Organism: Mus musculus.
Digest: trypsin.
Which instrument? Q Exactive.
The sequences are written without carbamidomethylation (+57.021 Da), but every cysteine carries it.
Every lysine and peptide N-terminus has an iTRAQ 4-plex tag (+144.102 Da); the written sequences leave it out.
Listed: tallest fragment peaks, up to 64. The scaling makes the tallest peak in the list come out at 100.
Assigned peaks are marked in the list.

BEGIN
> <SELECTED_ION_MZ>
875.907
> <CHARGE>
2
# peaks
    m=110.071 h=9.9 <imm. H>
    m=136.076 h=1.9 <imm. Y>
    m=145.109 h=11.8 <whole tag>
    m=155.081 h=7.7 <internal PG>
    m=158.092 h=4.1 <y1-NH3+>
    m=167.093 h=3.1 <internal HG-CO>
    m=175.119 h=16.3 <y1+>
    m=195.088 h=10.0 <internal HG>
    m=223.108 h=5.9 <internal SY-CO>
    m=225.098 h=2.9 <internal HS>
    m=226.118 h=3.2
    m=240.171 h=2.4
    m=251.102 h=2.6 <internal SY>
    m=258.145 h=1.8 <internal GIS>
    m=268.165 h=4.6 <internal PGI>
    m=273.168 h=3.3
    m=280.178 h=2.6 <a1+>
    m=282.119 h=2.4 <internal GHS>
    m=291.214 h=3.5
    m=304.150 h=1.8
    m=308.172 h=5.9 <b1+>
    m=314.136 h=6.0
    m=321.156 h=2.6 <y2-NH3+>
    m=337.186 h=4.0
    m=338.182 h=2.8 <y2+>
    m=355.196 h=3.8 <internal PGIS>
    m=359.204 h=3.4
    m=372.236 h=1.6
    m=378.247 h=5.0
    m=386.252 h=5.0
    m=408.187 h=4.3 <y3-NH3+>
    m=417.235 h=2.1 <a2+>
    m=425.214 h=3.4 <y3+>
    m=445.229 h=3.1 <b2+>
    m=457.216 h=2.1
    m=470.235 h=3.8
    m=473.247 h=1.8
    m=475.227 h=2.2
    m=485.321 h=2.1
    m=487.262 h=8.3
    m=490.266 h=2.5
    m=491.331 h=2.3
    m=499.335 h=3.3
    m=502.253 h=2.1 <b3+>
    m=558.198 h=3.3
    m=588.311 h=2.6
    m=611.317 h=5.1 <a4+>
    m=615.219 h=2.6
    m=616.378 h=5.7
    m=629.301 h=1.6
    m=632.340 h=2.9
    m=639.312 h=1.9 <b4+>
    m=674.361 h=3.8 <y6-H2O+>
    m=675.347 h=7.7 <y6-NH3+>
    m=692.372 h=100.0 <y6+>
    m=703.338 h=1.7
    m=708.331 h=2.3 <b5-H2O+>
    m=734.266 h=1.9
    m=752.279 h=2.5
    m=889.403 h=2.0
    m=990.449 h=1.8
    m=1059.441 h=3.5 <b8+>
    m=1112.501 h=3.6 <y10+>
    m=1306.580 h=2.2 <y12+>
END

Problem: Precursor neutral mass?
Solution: The value is 1749.799 Da, the product of (m/z − 1.00728) and 2.

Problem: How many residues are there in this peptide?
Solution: Length: 14 residues.

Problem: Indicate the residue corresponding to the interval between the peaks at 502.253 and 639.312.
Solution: A residue mass of 137.059, that of histidine (H), matches the observed gap of 137.059.

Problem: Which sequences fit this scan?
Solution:
* YHGHSMSDPGISYR	confident

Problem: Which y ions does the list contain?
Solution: y1, y2, y3, y6, y10 and y12.

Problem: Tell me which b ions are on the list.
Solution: b1, b2, b3, b4 and b8.

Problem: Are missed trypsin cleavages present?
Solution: Missed sites: 0.